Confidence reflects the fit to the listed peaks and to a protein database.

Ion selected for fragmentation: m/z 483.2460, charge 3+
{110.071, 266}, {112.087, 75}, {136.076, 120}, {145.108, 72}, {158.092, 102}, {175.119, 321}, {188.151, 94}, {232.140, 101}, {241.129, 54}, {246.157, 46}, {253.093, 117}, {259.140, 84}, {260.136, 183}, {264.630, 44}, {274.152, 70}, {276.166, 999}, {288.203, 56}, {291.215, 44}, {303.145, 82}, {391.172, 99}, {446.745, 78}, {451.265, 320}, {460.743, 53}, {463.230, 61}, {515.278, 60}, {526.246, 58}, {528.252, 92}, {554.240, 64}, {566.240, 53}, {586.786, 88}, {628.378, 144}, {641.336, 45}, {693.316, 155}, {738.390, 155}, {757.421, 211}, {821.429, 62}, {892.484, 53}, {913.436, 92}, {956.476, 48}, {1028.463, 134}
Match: [+144.1021]-DMYRPLHDTR
Confidence: near certain, 99%
Modifications: an iTRAQ 4-plex tag on the N-terminus; Formula: C59[13C]3H98N19[15N]O18S; Calculated mass: 1446.7160 Da; Explained intensity: 64%; Bond coverage: 7 of 9; Protein match: Leucine rich repeat containing 37A (Lrrc37a, B1AWG4); Location: 3242-3251; Protein's organism: Mus musculus
Marked peaks:
276.166 y2
175.119 y1
110.071 immonium H
260.136 b1
693.316 b4-NH3
738.390 y6
136.076 immonium Y
253.093 int(HD)
158.092 y1-NH3
232.140 a1
528.252 y4
586.786 b8++
259.140 y2-NH3
112.087 immonium R-NH3
145.108 whole tag
554.240 b3
463.230 int(PLHD)
526.246 a3
460.743 b6++
641.336 y5
264.630 y4++

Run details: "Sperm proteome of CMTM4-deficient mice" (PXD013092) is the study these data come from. Organism(s): Mus musculus. Sample conditions: material: sperm; itraq mix: Cmtm4 knockout and wild type. Proteolysis: trypsin. Instrument for these spectra: Q Exactive.